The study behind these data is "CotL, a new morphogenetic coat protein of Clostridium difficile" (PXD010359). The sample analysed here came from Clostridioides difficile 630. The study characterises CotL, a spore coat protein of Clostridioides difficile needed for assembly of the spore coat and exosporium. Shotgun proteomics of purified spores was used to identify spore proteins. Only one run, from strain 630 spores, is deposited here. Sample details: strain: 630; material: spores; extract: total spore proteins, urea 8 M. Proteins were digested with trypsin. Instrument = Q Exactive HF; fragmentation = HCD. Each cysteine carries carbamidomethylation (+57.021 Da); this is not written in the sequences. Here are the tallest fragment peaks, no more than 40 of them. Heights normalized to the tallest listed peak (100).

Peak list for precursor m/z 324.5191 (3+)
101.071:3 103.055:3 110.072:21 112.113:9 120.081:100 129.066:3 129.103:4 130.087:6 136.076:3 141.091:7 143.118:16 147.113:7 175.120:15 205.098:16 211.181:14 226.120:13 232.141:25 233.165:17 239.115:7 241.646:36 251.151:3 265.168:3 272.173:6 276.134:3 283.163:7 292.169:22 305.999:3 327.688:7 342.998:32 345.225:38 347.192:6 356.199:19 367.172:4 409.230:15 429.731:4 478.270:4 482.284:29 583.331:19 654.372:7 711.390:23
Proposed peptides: {"LFGATHIGR": "secure"}
Molecular formula: C44H70N14O11
Precursor mass error: +0.6 ppm
From protein: Alpha-subunit of electron transfer flavoprotein (etfA1, Q188I8)
Position in protein: 103-111
Precursor neutral mass: 970.535 Da
Peptide ends: one end was not made by the enzyme
Fragment assignments:
101.071,internal-GA-CO
110.072,immonium H
120.081,immonium F
129.066,internal-GA
175.120,y1
205.098,internal-FG
232.141,y2
233.165,a2
239.115,internal-TH
241.646,y4^2
251.151,internal-HI
276.134,internal-FGA
283.163,y5-H2O^2
292.169,y5^2
327.688,y6^2
345.225,y3
347.192,y7-H2O^2
356.199,y7^2
367.172,internal-GATH
429.731,y8^2
482.284,y4
583.331,y5
654.372,y6
711.390,y7